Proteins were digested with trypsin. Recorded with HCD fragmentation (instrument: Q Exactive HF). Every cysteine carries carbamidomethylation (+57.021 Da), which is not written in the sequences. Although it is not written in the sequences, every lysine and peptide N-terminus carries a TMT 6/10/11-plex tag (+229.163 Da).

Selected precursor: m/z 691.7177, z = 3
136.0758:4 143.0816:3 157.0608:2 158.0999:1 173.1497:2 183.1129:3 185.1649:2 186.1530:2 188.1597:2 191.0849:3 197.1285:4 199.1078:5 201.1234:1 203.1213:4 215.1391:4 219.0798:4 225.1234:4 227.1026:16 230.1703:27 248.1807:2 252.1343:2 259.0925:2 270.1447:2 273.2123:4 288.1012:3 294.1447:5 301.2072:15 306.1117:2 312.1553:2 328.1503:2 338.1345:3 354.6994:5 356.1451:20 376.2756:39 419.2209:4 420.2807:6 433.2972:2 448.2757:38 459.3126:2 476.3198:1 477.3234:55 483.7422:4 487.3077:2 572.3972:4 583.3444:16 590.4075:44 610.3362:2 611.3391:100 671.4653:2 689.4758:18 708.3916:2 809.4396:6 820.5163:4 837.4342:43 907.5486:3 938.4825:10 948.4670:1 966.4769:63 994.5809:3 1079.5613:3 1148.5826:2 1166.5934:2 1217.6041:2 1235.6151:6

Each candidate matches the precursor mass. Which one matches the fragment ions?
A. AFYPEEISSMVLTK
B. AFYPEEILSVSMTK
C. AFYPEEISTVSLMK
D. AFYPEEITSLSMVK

Candidate A: AFYPEEISSMVLTK. A count of matched b and y ions gives 15 for A, 10 for B, 11 for C and 9 for D.

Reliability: very high
Fragment ions:
imm Y 136.0758
internal-IS-H2O 183.1129
internal-SM-CO 191.0849
internal-LT-H2O 197.1285
internal-PE-CO 199.1078
internal-IS 201.1234
internal-LT 215.1391
internal-SM 219.0798
internal-PE 227.1026
cleaved tag 230.1703
internal-EE 259.0925
a1 273.2123
internal-SSM-H2O 288.1012
b1 301.2072
internal-SSM 306.1117
internal-PEE-H2O 338.1345
internal-PEE 356.1451
y1 376.2756
a2 420.2807
b2 448.2757
y2-H2O 459.3126
y2 477.3234
y3-H2O 572.3972
a3 583.3444
y3 590.4075
b3 611.3391
y4-H2O 671.4653
y4 689.4758
b4 708.3916
a5 809.4396
y5 820.5163
b5 837.4342
y6 907.5486
a6 938.4825
b6-H2O 948.4670
b6 966.4769
y7 994.5809
b7 1079.5613
b8-H2O 1148.5826
b8 1166.5934
b9-H2O 1235.6151